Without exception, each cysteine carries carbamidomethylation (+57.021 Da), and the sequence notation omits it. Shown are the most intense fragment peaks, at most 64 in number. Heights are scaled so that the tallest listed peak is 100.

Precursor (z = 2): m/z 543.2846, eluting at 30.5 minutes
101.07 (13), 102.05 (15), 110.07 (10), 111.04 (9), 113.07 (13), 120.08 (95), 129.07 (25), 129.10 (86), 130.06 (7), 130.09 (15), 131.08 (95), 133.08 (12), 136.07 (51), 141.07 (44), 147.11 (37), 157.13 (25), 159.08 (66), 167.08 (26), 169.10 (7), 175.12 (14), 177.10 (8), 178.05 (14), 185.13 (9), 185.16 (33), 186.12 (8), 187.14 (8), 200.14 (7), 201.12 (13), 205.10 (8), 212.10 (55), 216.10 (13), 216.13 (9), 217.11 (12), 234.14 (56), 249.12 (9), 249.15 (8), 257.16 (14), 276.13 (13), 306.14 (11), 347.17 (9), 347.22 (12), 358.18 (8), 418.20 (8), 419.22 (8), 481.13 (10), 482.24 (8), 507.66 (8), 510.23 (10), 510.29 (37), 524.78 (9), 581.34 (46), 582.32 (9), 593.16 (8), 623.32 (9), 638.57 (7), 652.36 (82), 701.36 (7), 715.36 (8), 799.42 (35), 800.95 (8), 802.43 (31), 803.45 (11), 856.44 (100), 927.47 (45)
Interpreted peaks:
- 147.11: y1 +K
- 234.14: y2 +S
- 347.22: y3 +I
- 510.29: y4 +Y
- 581.34: y5 +A
- 652.36: y6 +A
- 799.42: y7 +F
- 856.44: y8 +G
- 927.47: y9 +A
- 159.08: b2 +AS
- 129.10: y1-18
- 130.09: y1-17
- 216.13: y2-18
- 217.11: y2-17
- 141.07: b2-18
- 212.10: b3-18
- 131.08: a2
- 129.07: internal AG
- 177.10: internal GF-28
- 201.12: internal IS
- 205.10: internal GF
- 216.10: internal SAG
- 306.14: internal AAY
- 347.17: internal AGFA
- 120.08: immonium F
- 136.07: immonium Y
Likeliest peptide: ASAGFAAYISK
Confidence: high, 99%
PTMs: none; Calculated mass: 1084.5553 Da; Mass error: -0.6 ppm; Intensity explained: 71%; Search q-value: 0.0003; Source protein: Phosphoglucomutase (pgcA, P18159); Organism: Bacillus subtilis; Measured neutral mass: 1084.555 Da

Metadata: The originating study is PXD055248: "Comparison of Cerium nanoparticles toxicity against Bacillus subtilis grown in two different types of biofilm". Taxon: Bacillus subtilis. Conditions of this sample: strain: NCIB3610. Digestion was done with trypsin. What were the spectra measured on? Q Exactive.